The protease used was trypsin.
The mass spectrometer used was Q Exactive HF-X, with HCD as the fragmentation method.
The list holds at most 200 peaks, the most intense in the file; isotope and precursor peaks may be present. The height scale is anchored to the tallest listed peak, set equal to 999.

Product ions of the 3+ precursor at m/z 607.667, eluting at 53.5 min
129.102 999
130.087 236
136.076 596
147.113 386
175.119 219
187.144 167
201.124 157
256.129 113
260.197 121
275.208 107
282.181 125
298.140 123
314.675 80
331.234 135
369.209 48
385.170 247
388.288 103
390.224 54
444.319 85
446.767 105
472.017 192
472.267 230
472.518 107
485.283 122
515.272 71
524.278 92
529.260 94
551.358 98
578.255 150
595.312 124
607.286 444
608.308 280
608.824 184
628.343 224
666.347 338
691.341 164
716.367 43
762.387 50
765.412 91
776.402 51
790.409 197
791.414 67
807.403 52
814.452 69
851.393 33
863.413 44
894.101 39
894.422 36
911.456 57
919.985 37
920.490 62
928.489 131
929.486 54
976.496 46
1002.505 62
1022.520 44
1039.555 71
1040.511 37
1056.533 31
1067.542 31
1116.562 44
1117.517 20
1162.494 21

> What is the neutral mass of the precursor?
Taking the proton mass 1.00728 off the m/z and then multiplying by 3 gives 1819.979 Da.

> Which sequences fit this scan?
SPAEPIAVQNNQQLALK
Estimated confidence: 99%
Other candidates: nothing close

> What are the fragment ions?
  129.102 y1-18
  147.113 y1
  666.347 b7
  385.170 b4
  130.087 y1-17
  331.234 y3
  282.181 int. PIA
  595.312 b6
  298.140 int. PAE
  260.197 y2
  256.129 b3
  765.412 b8
  444.319 y4
  1039.555 y9-17

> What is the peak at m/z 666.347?
m/z 666.347 is assigned as b7, that is, the first 7 residues (SPAEPIA), charge 1+.

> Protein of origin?
Integrator complex subunit 7 (Ints7, Q7TQK1), residues 814 to 830.

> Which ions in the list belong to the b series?
b3, b4, b6, b7 and b8.

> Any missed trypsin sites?
The peptide contains none.